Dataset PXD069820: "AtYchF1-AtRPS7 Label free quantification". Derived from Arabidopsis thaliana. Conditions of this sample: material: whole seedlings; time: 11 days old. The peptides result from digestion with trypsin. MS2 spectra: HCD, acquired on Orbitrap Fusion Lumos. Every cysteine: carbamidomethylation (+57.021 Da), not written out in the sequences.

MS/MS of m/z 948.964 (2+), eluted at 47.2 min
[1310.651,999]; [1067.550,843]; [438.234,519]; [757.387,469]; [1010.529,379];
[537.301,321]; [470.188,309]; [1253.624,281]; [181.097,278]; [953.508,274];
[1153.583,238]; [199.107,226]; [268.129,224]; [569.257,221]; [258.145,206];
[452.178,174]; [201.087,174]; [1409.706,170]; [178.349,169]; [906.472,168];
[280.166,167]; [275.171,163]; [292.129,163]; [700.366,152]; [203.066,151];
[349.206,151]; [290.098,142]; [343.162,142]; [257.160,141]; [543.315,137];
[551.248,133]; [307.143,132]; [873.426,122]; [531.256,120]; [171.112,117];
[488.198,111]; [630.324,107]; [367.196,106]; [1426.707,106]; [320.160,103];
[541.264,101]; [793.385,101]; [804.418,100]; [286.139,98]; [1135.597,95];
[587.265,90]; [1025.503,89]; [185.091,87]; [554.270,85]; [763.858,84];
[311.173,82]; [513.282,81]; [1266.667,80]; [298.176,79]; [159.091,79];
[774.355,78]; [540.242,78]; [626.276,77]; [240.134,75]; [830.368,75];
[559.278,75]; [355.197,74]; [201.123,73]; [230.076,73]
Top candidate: SDSPTVGWGGPVGYVYQK - 0.99
Elemental formula: C87H125N21O27 | Monoisotopic mass: 1895.9054 Da | Bond coverage: 13 of 17 | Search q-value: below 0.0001 | Neutral mass: 1895.913 Da
Marked peaks:
ion	m/z
y2	275.171
y3	438.234
y4	537.301
y5	700.366
y6	757.387
y8	953.508
y9	1010.529
y10	1067.550
y11	1253.624
y12	1310.651
y15++	804.418
b2	203.066
b3	290.098
b5	488.198
b6	587.265
b8	830.368
y2-H2O	257.160
y2-NH3	258.145
b5-H2O	470.188
b6-H2O	569.257
b7-H2O	626.276
int. PT-CO	171.112
int. PT-H2O	181.097
int. SP	185.091
int. PT	199.107
int. TV	201.123
int. SPT-H2O	268.129
int. PTV-H2O	280.166
int. SPT	286.139
int. YQ	292.129
int. PTV	298.176
int. GGPV	311.173
int. VGY	320.160
int. PTVG	355.197
immonium W	159.091